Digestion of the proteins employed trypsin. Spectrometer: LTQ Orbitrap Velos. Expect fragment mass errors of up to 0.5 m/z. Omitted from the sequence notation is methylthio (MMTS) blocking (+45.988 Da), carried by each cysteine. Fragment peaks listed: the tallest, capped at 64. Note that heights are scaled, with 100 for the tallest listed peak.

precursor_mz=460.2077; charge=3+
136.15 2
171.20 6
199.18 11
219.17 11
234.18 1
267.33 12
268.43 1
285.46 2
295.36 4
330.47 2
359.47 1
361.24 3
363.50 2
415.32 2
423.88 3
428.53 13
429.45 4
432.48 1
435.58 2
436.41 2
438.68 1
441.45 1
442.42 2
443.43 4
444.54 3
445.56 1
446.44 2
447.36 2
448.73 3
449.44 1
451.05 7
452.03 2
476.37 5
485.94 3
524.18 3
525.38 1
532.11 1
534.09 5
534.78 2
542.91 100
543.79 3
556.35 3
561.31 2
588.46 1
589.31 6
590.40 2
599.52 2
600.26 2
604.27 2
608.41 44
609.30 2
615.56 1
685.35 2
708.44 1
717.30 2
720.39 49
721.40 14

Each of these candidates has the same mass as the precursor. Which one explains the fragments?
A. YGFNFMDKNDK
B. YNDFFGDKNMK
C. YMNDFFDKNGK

The answer is YMNDFFDKNGK, option C.

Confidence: 99%
Identified fragments: 542.91: y9^2; 608.41: y10^2; 428.53: y7^2; 267.33: a2; 485.94: y8^2; 524.18: b4; 561.31: y5; 525.38: b4 13C